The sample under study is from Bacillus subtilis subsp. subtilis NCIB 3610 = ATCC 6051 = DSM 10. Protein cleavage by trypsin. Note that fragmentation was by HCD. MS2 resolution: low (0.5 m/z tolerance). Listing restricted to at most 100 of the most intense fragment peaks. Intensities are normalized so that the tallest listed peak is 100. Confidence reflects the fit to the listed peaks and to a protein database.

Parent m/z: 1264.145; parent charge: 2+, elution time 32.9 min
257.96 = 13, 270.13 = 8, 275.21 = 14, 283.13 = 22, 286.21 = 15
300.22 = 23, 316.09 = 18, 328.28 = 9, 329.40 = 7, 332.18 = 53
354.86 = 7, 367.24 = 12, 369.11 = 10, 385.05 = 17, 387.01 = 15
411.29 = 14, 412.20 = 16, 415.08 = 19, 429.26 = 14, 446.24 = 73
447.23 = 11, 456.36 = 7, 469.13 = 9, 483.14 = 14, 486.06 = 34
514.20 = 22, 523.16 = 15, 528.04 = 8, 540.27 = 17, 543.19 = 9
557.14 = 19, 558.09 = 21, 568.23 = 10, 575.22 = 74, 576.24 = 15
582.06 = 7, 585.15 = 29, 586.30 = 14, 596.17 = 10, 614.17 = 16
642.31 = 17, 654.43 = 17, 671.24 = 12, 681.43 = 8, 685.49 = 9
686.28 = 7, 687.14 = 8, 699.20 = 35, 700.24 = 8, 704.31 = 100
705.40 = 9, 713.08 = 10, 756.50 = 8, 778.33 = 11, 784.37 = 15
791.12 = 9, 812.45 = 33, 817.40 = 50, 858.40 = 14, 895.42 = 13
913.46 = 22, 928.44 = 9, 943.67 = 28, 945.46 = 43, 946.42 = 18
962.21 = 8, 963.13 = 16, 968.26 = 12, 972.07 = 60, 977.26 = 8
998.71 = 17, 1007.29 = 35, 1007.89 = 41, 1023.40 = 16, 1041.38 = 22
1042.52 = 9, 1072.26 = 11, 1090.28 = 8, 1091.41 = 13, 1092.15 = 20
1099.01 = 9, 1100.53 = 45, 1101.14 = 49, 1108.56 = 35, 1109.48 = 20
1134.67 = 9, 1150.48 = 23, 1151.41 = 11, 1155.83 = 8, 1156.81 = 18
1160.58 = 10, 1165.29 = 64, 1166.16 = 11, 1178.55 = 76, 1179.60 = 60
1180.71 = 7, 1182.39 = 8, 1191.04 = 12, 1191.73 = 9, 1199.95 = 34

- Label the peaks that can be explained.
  [(275.21, "y2 +KK"), (332.18, "y3 +G"), (446.24, "y4 +N"), (575.22, "y5 +E"), (704.31, "y6 +E"), (817.40, "y7 +I"), (945.46, "y8 +Q"), (1108.56, "y9 +Y"), (1179.60, "y10 +A"), (858.40, "y15^2"), (943.67, "y17^2 +GI"), (972.07, "y18^2 +G"), (1100.53, "y21^2 +GEA"), (1165.29, "y22^2 +E"), (328.28, "b3 +VVE"), (385.05, "b4 +G"), (514.20, "b5 +E"), (585.15, "b6 +A"), (642.31, "b7 +G"), (699.20, "b8 +G"), (812.45, "b9 +I"), (913.46, "b10 +T"), (1041.38, "b11 +Q"), (1178.55, "b12 +H"), (928.44, "y8-NH3"), (367.24, "b4-H2O"), (895.42, "b10-H2O"), (1023.40, "b11-H2O"), (1160.58, "b12-H2O"), (300.22, "a3"), (614.17, "a7"), (671.24, "a8"), (784.37, "a9"), (447.23, "y4+i"), (576.24, "y5+i"), (586.30, "b6+i"), (700.24, "b8+i"), (705.40, "y6+i"), (946.42, "y8+i"), (1042.52, "b11+i"), (1109.48, "y9+i"), (1180.71, "y10+i")]

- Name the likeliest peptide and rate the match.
  VVEGEAGGITQHIGAYQIEENGKK
Estimated confidence: confident

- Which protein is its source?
  Translation initiation factor IF-2 (infB, P17889), residues 244 to 267.

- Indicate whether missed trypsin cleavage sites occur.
  Yes: after K23 (1 in all).